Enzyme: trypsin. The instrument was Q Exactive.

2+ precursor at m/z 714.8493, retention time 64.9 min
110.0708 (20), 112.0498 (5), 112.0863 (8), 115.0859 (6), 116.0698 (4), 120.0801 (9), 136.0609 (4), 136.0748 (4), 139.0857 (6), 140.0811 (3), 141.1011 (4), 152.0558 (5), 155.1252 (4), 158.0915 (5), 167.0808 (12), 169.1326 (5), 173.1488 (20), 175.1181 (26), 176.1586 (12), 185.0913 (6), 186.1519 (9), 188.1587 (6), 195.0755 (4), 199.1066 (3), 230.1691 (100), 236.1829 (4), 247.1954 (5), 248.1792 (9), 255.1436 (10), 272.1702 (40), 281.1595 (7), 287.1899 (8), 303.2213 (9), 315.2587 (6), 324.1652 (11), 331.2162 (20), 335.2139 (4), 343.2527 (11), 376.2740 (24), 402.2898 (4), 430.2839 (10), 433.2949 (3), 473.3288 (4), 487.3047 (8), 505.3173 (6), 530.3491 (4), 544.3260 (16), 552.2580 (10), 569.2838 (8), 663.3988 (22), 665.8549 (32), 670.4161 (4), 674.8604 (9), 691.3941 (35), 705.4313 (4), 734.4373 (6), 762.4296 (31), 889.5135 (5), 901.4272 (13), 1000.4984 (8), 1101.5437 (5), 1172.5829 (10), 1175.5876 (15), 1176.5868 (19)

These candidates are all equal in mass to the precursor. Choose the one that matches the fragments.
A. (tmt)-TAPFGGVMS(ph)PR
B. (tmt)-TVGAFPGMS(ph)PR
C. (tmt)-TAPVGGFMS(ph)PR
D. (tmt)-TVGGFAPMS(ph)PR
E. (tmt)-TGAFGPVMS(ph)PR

(D)
The b and y ions that match come to 3 for A, 5 for B, 3 for C, 8 for D and 3 for E.

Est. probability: 0.99
Ion assignments:
imm R-NH3: 112.0863
imm F: 120.0801
y1-NH3: 158.0915
y1: 175.1181
cleaved tag: 230.1691
y2-NH3: 255.1436
y2: 272.1702
a1: 303.2213
b1: 331.2162
a2: 402.2898
b2: 430.2839
b3: 487.3047
b4: 544.3260
y5-H3PO4: 569.2838
a5: 663.3988
precursor-H3PO4(2+): 665.8549
b5: 691.3941
a6: 734.4373
b6: 762.4296
y9-H3PO4: 901.4272
y10-H3PO4: 1000.4984